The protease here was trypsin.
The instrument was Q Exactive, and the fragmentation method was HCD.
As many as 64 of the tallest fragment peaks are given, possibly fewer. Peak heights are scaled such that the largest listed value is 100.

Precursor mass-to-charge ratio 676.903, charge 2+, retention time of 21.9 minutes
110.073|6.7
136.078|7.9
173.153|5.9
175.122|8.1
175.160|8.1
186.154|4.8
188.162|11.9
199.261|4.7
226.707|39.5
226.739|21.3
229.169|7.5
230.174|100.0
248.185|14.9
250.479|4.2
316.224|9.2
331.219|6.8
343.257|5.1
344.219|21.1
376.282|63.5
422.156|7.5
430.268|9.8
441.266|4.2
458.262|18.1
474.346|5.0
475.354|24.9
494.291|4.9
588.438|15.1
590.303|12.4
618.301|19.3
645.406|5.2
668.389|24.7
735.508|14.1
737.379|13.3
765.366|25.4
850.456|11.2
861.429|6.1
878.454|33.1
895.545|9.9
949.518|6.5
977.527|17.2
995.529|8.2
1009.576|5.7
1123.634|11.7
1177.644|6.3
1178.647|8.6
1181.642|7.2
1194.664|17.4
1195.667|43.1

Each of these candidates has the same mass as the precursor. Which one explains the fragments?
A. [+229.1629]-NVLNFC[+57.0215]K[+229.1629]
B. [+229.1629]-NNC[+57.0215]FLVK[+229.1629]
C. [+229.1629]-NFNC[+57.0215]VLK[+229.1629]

Best fit: B
Counting the matched b and y ions gives 4 for A, 12 for B and 6 for C.

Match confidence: 99%
Interpreted peaks: tag ion 230.17 | a1 316.22 | b1 344.22 | y1 376.28 | NC[+57.0215]F internal 422.16 | a2 430.27 | b2 458.26 | y2 475.35 | y3 588.44 | a3 590.30 | b3 618.30 | p-NH3(2+) 668.39 | y4 735.51 | a4 737.38 | b4 765.37 | a5 850.46 | b5-NH3 861.43 | b5 878.45 | y5 895.55 | a6 949.52 | b6 977.53 | y6 1009.58